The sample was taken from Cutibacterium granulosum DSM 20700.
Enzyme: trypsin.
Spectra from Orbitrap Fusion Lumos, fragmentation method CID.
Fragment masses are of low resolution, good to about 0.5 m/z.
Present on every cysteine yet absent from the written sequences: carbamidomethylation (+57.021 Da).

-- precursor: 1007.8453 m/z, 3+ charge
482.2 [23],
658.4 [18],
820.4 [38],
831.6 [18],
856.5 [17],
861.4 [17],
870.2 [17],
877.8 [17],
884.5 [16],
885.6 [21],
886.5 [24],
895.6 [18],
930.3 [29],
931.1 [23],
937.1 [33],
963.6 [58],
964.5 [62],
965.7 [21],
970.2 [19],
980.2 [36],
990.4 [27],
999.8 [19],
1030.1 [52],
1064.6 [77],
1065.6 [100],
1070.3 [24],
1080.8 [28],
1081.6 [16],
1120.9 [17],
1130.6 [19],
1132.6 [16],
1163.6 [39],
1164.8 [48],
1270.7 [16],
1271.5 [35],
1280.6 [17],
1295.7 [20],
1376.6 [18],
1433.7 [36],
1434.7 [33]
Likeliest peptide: SLAPLGPLALM(ox)AGSGCTNMVTPTVLDAGYK
Est. probability: 0.50
Also possible: SLAPLGPLALMAGSGCTNM(ox)VTPTVLDAGYK (0.10)
Too few site-determining ions to place the modification firmly.
Peak identities (top candidate):
y10: 1064.6
y9: 963.6
b21^2: 1030.1
y11: 1163.6
b9: 820.4
b19^2: 930.3
b5: 482.2
b14: 1295.7
y25^2: 1270.7